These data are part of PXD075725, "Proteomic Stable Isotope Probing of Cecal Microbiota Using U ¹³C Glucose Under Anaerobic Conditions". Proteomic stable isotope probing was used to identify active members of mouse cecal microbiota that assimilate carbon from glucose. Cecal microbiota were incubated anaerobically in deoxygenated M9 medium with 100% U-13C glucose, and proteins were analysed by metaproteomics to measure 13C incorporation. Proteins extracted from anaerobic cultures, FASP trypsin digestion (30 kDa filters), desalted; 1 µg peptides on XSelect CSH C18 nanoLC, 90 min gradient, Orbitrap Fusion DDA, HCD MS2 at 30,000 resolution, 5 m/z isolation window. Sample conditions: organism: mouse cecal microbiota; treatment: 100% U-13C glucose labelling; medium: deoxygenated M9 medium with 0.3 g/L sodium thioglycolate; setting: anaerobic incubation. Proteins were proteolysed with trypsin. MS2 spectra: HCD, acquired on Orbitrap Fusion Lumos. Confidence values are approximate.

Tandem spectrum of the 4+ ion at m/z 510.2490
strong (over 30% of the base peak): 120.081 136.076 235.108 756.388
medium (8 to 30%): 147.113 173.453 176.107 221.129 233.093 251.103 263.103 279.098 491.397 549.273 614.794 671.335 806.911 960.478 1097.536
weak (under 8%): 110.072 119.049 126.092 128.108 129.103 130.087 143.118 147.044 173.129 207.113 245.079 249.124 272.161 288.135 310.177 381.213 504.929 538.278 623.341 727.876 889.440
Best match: YDFTGIIMHAEHLEAYK (prob. 99%)
Formula: C94H136N22O27S; Precursor error: +0.1 ppm; Backbone bonds with an ion: 13 of 16; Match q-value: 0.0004; Order not shown by the fragments: Y1-D2, E11-H12, L13-E14
Fragment matches: 147.11: y1 | 310.18: y2 | 381.21: y3 | 623.34: y5 | 889.44: y7 | 960.48: y8 | 1097.54: y9 | 549.27: y9²⁺ | 614.79: y10²⁺ | 671.34: y11²⁺ | 727.88: y12²⁺ | 756.39: y13²⁺ | 806.91: y14²⁺ | 538.28: y14³⁺ | 279.10: b2 | 129.10: y1-H2O | 130.09: y1-NH3 | 251.10: a2 | 207.11: int AY-CO | 221.13: int FT-CO | 235.11: int AY | 249.12: int FT | 263.10: int DF | 272.16: int TGI | 110.07: immonium H | 120.08: immonium F | 136.08: immonium Y